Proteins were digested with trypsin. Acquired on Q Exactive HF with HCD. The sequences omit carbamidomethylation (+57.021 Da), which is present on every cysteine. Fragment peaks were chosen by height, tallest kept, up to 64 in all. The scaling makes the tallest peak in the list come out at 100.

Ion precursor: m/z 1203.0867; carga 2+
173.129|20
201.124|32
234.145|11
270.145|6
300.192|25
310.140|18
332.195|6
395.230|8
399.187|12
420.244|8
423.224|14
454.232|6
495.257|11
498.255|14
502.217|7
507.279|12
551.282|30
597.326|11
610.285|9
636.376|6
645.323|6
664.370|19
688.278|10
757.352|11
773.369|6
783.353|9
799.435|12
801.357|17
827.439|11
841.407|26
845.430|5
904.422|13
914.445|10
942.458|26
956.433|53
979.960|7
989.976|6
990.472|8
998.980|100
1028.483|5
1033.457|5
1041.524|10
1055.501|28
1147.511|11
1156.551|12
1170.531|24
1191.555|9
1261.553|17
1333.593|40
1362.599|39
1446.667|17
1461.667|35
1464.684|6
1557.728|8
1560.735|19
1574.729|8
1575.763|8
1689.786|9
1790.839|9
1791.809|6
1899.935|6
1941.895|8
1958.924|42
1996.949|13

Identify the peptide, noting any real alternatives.
1. TVVFPATEVVTNNEFFDYNAK, probability 99%

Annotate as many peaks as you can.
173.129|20 [a2]
201.124|32 [b2]
234.145|11 [n/a]
270.145|6 [internal PAT]
300.192|25 [b3]
310.140|18 [n/a]
332.195|6 [y3]
395.230|8 [n/a]
399.187|12 [internal PATE]
420.244|8 [n/a]
423.224|14 [n/a]
454.232|6 [n/a]
495.257|11 [y4]
498.255|14 [internal PATEV]
502.217|7 [n/a]
507.279|12 [n/a]
551.282|30 [n/a]
597.326|11 [internal PATEVV]
610.285|9 [y5]
636.376|6 [n/a]
645.323|6 [n/a]
664.370|19 [n/a]
688.278|10 [n/a]
757.352|11 [y6]
773.369|6 [n/a]
783.353|9 [n/a]
799.435|12 [n/a]
801.357|17 [n/a]
827.439|11 [b8-H2O]
841.407|26 [n/a]
845.430|5 [n/a]
904.422|13 [y7]
914.445|10 [n/a]
942.458|26 [n/a]
956.433|53 [n/a]
979.960|7 [y17²⁺]
989.976|6 [n/a]
990.472|8 [n/a]
998.980|100 [n/a]
1028.483|5 [n/a]
1033.457|5 [y8]
1041.524|10 [n/a]
1055.501|28 [n/a]
1147.511|11 [y9]
1156.551|12 [n/a]
1170.531|24 [n/a]
1191.555|9 [n/a]
1261.553|17 [y10]
1333.593|40 [n/a]
1362.599|39 [y11]
1446.667|17 [n/a]
1461.667|35 [y12]
1464.684|6 [n/a]
1557.728|8 [n/a]
1560.735|19 [y13]
1574.729|8 [n/a]
1575.763|8 [n/a]
1689.786|9 [y14]
1790.839|9 [y15]
1791.809|6 [n/a]
1899.935|6 [n/a]
1941.895|8 [y17-NH3]
1958.924|42 [y17]
1996.949|13 [n/a]

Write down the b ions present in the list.
b2 and b3.

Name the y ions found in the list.
y3, y4, y5, y6, y7, y8, y9, y10, y11, y12, y13, y14, y15 and y17.